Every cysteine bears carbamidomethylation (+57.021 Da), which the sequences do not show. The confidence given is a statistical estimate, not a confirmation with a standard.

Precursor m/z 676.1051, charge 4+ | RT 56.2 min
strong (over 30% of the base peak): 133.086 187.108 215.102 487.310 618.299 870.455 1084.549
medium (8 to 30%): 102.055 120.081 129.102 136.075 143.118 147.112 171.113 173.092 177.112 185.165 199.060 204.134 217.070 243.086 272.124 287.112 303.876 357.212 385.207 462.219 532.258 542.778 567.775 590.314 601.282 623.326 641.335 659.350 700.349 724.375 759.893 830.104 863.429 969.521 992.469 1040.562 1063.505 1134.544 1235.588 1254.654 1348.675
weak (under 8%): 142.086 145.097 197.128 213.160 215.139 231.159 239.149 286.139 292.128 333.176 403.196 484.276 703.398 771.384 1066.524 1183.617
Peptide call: DVGLVKEEVDVAVITAAECLKEEGK [0.99]
Modifications: only the fixed ones; Error: +0.8 ppm; Share of listed intensity explained: 72%; Cleavages seen: 21 of 24; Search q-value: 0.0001; Protein match: Zinc finger FYVE domain-containing protein 16 (ZFYVE16, Q7Z3T8); Residues: 274-298; Organism: Homo sapiens; Stretches of unproven order: D1-V2, K6-E8
Matched peaks:
102.06 imm(E)
129.10 y1-H2O
143.12 GL-CO internal
145.10 TA-CO internal
147.11 y1
171.11 GL internal
173.09 TA internal
185.17 LV-CO internal
187.11 a2
197.13 IT-H2O internal
204.13 y2
213.16 LV internal
215.10 b2
215.14 IT internal
272.12 b3
286.14 DVA internal
333.18 y3
357.21 a4
385.21 b4
462.22 y4
484.28 b5
532.26 y9++
542.78 b10++
567.78 y10++
590.31 y5
618.30 y11++
703.40 y6
724.38 y13++
759.89 y14++
863.43 y7
870.46 b8
969.52 b9
992.47 y8
1063.51 y9
1084.55 b10
1134.54 y10
1183.62 b11
1235.59 y11
1254.65 b12
1348.68 y12

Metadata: Species of origin: Homo sapiens. The sample: material: right atrium biopsy; clinical group: mitral valve regurgitation; fraction: 10. Proteins were digested with trypsin. Measured on Q Exactive (HCD).